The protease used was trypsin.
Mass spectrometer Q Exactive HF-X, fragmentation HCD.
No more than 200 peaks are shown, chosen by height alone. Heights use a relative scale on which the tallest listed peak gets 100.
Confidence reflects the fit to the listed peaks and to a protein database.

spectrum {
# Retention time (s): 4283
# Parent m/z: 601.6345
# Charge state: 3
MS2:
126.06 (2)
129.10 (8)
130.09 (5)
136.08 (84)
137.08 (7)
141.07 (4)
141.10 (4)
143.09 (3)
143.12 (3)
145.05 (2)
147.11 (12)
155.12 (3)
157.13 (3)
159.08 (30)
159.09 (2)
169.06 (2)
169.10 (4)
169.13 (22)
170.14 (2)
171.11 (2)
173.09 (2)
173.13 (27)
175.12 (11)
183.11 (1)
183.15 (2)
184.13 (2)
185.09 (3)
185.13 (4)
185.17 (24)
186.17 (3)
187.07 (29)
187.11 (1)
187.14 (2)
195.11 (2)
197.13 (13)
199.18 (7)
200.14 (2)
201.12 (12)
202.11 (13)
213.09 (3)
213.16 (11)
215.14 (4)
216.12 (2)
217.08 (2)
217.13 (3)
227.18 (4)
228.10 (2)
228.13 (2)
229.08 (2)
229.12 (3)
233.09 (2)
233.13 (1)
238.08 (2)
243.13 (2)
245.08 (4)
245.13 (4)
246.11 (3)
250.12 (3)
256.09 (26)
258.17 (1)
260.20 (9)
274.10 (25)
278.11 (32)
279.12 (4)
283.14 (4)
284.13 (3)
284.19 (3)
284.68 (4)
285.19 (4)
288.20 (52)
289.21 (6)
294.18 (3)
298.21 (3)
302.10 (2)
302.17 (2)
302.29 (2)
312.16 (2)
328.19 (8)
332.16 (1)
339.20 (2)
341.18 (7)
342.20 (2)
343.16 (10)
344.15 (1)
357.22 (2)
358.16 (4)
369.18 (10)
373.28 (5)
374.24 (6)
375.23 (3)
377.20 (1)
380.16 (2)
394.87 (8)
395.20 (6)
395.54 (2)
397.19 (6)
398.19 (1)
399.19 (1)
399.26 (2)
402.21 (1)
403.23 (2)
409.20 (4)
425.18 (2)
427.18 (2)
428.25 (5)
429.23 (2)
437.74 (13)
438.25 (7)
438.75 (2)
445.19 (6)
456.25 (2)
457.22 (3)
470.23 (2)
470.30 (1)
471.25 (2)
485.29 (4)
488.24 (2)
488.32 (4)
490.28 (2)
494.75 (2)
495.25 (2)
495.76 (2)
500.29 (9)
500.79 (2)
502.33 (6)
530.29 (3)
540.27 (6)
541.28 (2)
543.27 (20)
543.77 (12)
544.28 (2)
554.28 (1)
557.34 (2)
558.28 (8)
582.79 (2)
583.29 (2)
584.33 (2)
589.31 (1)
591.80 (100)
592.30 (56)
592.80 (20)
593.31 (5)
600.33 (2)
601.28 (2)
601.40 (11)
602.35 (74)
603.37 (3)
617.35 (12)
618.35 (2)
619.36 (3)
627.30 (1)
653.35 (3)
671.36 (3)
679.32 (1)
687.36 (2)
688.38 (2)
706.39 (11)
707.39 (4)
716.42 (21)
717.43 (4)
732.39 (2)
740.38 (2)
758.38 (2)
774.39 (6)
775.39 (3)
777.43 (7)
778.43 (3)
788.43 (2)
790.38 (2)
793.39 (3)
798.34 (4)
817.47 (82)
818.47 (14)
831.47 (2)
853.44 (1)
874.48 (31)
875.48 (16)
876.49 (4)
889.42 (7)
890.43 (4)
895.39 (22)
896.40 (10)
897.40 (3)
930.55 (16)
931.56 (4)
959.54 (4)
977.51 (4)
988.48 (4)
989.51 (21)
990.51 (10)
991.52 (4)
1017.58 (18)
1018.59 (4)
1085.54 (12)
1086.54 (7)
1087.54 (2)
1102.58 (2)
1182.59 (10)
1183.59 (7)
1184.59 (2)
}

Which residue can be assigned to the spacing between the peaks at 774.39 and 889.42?
With a residue mass of 115.03, aspartate (D) matches the gap of 115.03.

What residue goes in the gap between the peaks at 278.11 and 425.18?
Gap: 147.07 | Match: phenylalanine (F) | Residue mass: 147.07

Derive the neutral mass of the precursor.
Neutral mass: 1801.882 Da; formula: (m/z − 1.00728) × 3.

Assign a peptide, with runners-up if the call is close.
- GGYFPVPPVDSFHDIR (prob. 99%)

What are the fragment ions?
175.12 = y(1); 288.20 = y(2); 403.23 = y(3); 687.36 = y(5); 774.39 = y(6); 889.42 = y(7); 988.48 = y(8); 494.75 = y(8)++; 1085.54 = y(9); 543.27 = y(9)++; 1182.59 = y(10); 591.80 = y(10)++; 278.11 = b(3); 425.18 = b(4); 582.79 = y(10)-H2O++; 583.29 = y(10)-NH3++; 250.12 = a(3); 397.19 = a(4); 294.18 = int PVP; 312.16 = int PVD; 136.08 = Imm-Y; 137.08 = Imm-Y M+1; 279.12 = b(3) M+1; 289.21 = y(2) M+1; 398.19 = a(4) M+1; 543.77 = y(9)++ M+1; 544.28 = y(9)++ M+2; 592.30 = y(10)++ M+1; 592.80 = y(10)++ M+2; 593.31 = y(10)++ M+3; 775.39 = y(6) M+1; 890.43 = y(7) M+1; 1086.54 = y(9) M+1; 1087.54 = y(9) M+2; 1183.59 = y(10) M+1; 1184.59 = y(10) M+2
Further peaks fit a co-eluting peptide: DASITVDELIK, charge 2, m/z 602.33; its peaks: 147.11 = y(1); 187.07 = b(2); 260.20 = y(2); 274.10 = b(3); 373.28 = y(3); 488.24 = b(5); 502.33 = y(4); 617.35 = y(5); 716.42 = y(6); 817.47 = y(7); 930.55 = y(8); 1017.58 = y(9)